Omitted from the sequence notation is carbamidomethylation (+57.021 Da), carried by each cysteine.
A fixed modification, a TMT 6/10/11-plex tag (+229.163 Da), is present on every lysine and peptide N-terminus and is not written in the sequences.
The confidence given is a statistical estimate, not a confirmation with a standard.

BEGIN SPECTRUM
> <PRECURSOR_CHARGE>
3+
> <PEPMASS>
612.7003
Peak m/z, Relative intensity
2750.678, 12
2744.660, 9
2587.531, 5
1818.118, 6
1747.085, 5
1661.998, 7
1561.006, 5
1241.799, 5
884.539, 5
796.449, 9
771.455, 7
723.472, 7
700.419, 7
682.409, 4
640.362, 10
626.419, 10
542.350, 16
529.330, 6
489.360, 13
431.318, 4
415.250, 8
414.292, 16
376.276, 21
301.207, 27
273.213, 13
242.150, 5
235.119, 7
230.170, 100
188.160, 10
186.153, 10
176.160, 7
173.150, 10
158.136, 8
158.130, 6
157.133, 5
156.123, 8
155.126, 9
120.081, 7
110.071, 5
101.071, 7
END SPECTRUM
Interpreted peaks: 376.276 = y1 +K, 489.360 = y2 +I, 626.419 = y3 +H, 723.472 = y4 +P, 301.207 = b1 +A, 415.250 = b2 +N, 640.362 = b4 +PQ, 796.449 = b6 +VG, 273.213 = a1, 101.071 = imm(Q), 110.071 = imm(H), 120.081 = imm(F), 230.170 = whole tag
Proposed peptide: ANPQVGVAFPHIK
Estimated confidence: 0.99
Mods: only the fixed ones
Formula: C80[13C]8H140N20[15N]2O20
Theoretical neutral mass: 1835.0823 Da
Mass error: -1.8 ppm
Source protein: X-ray repair cross-complementing protein 5 (XRCC5, P13010)
Position in protein: 401-413
Protein's organism: Homo sapiens
Measured neutral mass: 1835.079 Da
Stretches of unproven order: P3-Q4, V5-G6, V7-F9

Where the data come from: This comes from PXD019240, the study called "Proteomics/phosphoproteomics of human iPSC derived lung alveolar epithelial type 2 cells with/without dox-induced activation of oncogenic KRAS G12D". The sample analysed here came from Homo sapiens. The sample: strain: iPSC line with NKX2-1 GFP and SFTPC tdTomato reporters; material: iPSC-derived alveolar epithelial type 2 cells; genotype: doxycycline-inducible KRAS G12D in AAVS1; extract: whole proteome; tmt mix: doxycycline vs vehicle. The protease used was trypsin. Spectra from Q Exactive HF-X. Note that fragments of known charge are reported as if singly charged.